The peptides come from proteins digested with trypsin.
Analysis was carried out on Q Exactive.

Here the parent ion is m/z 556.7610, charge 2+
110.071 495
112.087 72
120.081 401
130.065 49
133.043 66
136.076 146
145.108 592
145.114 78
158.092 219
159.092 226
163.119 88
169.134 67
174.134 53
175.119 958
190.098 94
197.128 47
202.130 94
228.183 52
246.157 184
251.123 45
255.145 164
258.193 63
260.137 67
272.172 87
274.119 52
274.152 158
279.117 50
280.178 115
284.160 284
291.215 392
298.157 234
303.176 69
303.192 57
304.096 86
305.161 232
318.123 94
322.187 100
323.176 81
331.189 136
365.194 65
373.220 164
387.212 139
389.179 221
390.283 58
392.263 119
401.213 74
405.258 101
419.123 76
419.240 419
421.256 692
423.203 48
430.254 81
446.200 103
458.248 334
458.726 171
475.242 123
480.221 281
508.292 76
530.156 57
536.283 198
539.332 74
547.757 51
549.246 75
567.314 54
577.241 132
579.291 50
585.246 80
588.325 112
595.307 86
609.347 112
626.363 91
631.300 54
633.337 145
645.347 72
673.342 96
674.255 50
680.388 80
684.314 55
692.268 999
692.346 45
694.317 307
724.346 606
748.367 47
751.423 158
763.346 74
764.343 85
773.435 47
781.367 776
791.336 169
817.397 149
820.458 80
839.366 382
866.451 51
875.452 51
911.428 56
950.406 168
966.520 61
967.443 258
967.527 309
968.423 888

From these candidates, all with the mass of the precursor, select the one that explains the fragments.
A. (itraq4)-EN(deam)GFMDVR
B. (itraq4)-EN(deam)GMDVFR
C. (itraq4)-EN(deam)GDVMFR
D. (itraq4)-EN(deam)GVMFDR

Option B: (itraq4)-EN(deam)GMDVFR. In terms of matched b and y ions, the counts are 6 for A, 12 for B, 8 for C and 6 for D.

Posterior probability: 0.99
Interpreted peaks: y1 +R 175.119, y2 +F 322.187, y3 +V 421.256, y4 +D 536.283, y6 +GM 724.346, y7 +N(deam) 839.366, b1 +(itraq4)-E 274.152, b2 +N(deam) 389.179, b3 +G 446.200, b4 +M 577.241, b5 +D 692.268, b6 +V 791.336, y1-NH3 158.092, y2-NH3 305.161, b5-H2O 674.255, a1 246.157, a4 549.246, a6 763.346, prec-H2O^2+ 547.757, int(N(deam)GM) 304.096, int(N(deam)GMD) 419.123, immonium R-NH3 112.087, immonium F 120.081, whole tag 145.108